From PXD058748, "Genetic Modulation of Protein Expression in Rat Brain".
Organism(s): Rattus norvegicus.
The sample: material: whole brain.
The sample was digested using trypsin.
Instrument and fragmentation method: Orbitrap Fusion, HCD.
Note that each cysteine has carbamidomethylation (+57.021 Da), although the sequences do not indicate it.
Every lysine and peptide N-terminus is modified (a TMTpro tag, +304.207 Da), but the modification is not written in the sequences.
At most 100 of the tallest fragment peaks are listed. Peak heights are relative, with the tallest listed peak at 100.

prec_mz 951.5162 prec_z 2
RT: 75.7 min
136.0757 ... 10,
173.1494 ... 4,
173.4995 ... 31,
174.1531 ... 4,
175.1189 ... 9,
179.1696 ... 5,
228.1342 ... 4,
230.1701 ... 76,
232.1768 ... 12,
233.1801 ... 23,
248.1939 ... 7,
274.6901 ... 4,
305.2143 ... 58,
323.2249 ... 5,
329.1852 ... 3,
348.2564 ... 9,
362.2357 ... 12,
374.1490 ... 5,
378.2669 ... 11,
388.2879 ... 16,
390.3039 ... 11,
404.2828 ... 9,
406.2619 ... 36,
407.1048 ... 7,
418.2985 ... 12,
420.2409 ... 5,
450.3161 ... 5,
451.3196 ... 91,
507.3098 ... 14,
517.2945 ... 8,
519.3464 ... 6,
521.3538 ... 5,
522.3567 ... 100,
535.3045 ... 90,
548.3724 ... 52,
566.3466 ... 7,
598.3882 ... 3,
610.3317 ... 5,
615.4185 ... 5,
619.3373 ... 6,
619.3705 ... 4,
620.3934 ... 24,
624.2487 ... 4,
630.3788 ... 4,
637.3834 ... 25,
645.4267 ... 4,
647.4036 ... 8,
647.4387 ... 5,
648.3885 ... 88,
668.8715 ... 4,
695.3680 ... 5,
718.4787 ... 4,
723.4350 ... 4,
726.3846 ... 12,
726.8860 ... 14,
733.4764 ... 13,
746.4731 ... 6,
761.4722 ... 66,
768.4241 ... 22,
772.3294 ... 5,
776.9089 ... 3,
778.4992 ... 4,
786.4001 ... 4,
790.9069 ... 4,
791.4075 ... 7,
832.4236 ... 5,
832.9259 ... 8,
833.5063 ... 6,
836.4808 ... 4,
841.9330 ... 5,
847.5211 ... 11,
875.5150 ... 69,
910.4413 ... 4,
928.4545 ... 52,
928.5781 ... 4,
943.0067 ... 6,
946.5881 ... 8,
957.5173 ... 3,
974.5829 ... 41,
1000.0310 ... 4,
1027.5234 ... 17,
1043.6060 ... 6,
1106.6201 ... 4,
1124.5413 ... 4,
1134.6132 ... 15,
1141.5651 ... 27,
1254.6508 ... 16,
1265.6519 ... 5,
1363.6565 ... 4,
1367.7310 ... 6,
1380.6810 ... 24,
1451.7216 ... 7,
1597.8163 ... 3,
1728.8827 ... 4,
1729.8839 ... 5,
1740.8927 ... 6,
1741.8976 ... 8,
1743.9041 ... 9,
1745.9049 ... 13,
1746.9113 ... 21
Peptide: TELLNVCMDAK
ID confidence: 99%
Competing matches: -
Molecular formula: C69[13C]14H142N16[15N]4O25S2
Calculated monoisotopic mass: 1901.0248 Da
Bond coverage: 10 of 10
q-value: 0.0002
Measured neutral mass: 1901.018 Da
Fragment assignments: 228.1342 [int LN] | 305.2143 [intact tag] | 374.1490 [int NVC] | 378.2669 [a1] | 406.2619 [b1] | 407.1048 [int CMD] | 451.3196 [y1] | 507.3098 [a2] | 517.2945 [b2-H2O] | 522.3567 [y2] | 535.3045 [b2] | 619.3705 [y3-H2O] | 620.3934 [a3] | 630.3788 [b3-H2O] | 637.3834 [y3] | 648.3885 [b3] | 733.4764 [a4] | 761.4722 [b4] | 768.4241 [y4] | 847.5211 [a5] | 875.5150 [b5] | 910.4413 [y5-H2O] | 928.4545 [y5] | 943.0067 [p-NH3²⁺] | 946.5881 [a6] | 974.5829 [b6] | 1027.5234 [y6] | 1106.6201 [a7] | 1124.5413 [y7-NH3] | 1134.6132 [b7] | 1141.5651 [y7] | 1254.6508 [y8] | 1265.6519 [b8] | 1363.6565 [b9-NH3] | 1367.7310 [y9] | 1380.6810 [b9] | 1451.7216 [b10]